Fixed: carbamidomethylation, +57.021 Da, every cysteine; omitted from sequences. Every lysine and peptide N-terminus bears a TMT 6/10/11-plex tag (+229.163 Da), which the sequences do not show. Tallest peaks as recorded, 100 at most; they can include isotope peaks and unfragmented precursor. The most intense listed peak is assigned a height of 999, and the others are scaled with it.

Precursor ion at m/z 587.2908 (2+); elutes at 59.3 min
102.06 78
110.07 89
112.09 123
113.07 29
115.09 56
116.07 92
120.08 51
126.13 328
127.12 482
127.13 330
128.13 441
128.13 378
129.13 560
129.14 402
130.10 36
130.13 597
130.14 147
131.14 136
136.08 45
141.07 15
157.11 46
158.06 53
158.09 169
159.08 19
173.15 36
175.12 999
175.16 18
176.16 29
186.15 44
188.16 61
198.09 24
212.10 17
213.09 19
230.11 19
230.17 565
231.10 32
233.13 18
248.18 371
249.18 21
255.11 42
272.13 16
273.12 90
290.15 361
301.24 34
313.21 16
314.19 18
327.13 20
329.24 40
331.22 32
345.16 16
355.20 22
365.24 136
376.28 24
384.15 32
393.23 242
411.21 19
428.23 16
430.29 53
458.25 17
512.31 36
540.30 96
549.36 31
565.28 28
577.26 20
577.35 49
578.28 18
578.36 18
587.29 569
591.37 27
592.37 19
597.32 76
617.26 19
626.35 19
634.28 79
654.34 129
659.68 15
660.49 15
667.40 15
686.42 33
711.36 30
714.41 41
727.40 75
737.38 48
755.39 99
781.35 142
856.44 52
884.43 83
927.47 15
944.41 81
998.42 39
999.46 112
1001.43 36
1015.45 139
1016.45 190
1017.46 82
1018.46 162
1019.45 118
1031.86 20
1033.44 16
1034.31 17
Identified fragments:
y1 +R	175.12
y2 +D	290.15
y5 +GTE	577.26
y6 +G	634.28
y7 +F	781.35
b1 +Y	393.23
b2 +F	540.30
b3 +G	597.32
b4 +G	654.34
b5 +T	755.39
b6 +E	884.43
b7 +D	999.46
y1-H2O	157.11
y1-NH3	158.09
y2-H2O	272.13
y2-NH3	273.12
y6-NH3	617.26
b5-H2O	737.38
a1	365.24
a2	512.31
a4	626.35
a5	727.40
a6	856.44
p-H2O++	578.28
p++	587.29
int GT-H2O	141.07
int GT	159.08
int TE-H2O	213.09
int TE	231.10
imm. E	102.06
imm. R-NH3	112.09
imm. F	120.08
imm. Y	136.08
cleaved tag	230.17
reporter ion	126.13
reporter ion	127.12
reporter ion	127.13
reporter ion	128.13
reporter ion	128.13
reporter ion	129.13
reporter ion	129.14
reporter ion	130.13
reporter ion	130.14
reporter ion	131.14
Putative IDs:
  YFGGTEDR - very high, 99%
Chemical formula: C49[13C]4H77N12[15N]O17 | Explained intensity: 76% | Backbone bonds with an ion: 7 of 7 | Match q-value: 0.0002 | Protein match: Fascin (Fscn1, Q61553) | Taxon: Mus musculus | Precursor neutral mass: 1172.567 Da | Residues the ladder does not order: none

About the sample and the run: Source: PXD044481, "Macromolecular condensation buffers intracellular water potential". organism=Mus musculus. Sample details: material: primary lung fibroblasts; tmt channels: control, hypoosmotic, hyperosmotic, low temperature, high temperature (duplicates) mixed in one run. The enzyme used for digestion was trypsin. MS2 spectra: HCD, acquired on Q Exactive.